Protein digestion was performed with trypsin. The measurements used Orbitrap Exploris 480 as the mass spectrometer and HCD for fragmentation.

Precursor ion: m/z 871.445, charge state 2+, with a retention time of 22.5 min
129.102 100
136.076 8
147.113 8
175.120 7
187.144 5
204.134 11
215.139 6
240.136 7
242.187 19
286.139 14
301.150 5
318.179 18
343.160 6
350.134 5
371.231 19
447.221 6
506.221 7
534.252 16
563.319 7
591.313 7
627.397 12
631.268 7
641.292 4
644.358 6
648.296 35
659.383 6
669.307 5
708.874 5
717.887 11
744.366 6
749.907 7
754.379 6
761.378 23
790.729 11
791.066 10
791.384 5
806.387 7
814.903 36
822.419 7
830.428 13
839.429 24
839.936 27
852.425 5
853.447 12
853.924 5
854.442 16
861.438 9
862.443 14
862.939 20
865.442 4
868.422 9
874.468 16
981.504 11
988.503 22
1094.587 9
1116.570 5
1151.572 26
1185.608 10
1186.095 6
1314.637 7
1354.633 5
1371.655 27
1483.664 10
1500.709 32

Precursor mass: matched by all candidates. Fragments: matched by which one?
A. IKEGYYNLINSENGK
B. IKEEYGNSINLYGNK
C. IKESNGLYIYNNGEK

Candidate A.

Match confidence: 99%
Peak annotations: 129.102 [y1-H2O], 136.076 [Y immonium], 147.113 [y1], 204.134 [y2], 242.187 [b2], 301.150 [y3-NH3], 318.179 [y3], 350.134 [internal EGY], 371.231 [b3], 447.221 [y4], 534.252 [y5], 563.319 [a5], 591.313 [b5], 631.268 [y6-NH3], 648.296 [y6], 754.379 [b6], 761.378 [y7], 806.387 [y14-NH3 2+], 814.903 [y14 2+], 862.443 [parent-H2O 2+], 862.939 [parent-NH3 2+], 868.422 [b7], 874.468 [y8], 981.504 [b8], 988.503 [y9], 1094.587 [b9], 1151.572 [y10], 1314.637 [y11], 1354.633 [y12-NH3], 1371.655 [y12], 1483.664 [y13-NH3], 1500.709 [y13]